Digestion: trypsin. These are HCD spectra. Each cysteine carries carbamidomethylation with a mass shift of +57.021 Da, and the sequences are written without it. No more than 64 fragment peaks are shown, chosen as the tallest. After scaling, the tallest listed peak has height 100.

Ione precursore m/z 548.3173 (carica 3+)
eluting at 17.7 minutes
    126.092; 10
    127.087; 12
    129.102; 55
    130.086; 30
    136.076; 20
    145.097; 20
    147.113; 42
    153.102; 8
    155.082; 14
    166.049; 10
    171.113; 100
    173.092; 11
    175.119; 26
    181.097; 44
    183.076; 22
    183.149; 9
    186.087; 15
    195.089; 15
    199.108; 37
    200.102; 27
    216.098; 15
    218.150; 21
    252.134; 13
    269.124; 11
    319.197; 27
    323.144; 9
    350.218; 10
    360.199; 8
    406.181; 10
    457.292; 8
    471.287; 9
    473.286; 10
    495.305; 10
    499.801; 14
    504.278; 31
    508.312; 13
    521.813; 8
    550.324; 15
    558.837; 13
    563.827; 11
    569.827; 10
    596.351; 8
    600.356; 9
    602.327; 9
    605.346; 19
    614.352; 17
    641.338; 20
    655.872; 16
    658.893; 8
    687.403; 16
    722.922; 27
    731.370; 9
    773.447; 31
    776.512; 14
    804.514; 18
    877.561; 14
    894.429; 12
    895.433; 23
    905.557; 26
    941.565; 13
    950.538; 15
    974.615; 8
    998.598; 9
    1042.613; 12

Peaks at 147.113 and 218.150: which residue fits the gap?
Observed 71.037, residue mass 71.037, matched to alanine (A).

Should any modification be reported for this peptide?
No, none.

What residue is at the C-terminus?
K, lysine.

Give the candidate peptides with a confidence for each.
1. PTAGPLRPIVHGQTAK (confidence 0.99)

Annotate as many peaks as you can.
171.113	a2
129.102	y1-H2O
181.097	b2-H2O
147.113	y1
199.108	b2
504.278	y5
773.447	y15^2+
130.086	y1-NH3
722.922	y14^2+
319.197	y3
218.150	y2
641.338	y6
687.403	y13^2+
950.538	y9
252.134	b3-H2O
350.218	int IVH
323.144	int HGQ
658.893	y12^2+

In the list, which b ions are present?
b2.